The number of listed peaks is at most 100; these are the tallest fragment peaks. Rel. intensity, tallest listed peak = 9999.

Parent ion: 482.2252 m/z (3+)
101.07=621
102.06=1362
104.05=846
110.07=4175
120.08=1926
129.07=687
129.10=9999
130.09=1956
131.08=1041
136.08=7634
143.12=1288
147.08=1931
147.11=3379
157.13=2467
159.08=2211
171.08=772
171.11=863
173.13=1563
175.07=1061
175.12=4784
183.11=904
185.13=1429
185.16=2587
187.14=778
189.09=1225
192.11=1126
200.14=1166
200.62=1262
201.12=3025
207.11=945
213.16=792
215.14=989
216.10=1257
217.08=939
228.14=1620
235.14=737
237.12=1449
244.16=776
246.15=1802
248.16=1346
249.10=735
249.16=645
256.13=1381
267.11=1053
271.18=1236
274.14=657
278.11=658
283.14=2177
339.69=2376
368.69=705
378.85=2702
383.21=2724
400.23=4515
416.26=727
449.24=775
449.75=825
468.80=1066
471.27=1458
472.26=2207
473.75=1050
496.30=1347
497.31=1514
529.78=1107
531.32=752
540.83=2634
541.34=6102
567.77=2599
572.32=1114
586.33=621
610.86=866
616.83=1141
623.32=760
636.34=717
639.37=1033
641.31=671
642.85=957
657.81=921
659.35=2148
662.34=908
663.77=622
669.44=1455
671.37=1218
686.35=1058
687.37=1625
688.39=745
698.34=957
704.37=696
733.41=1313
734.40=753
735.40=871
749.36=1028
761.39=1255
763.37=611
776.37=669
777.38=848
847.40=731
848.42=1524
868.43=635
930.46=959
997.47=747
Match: YFHEDQELHAR
Reliability: 0.99
Mods: none | Theoretical neutral mass: 1443.6531 Da | Intensity explained: 24% | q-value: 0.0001 | Neutral mass: 1443.654 Da | Residues whose order the peaks leave open: D5-E7
Peaks accounted for: immonium Q 101.07 | immonium E 102.06 | immonium H 110.07 | immonium F 120.08 | immonium Y 136.08 | y(1) 175.12 | y(3) 2+ 192.11 | y(2) 246.15 | a(2) 283.14 | y(6)-NH3 2+ 368.69 | y(9) 3+ 378.85 | y(3) 383.21 | y(4) 496.30 | y(9) 2+ 567.77 | y(10) 2+ 641.31 | y(7) 868.43 | y(8) 997.47

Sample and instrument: Proteins were subjected to digestion with trypsin.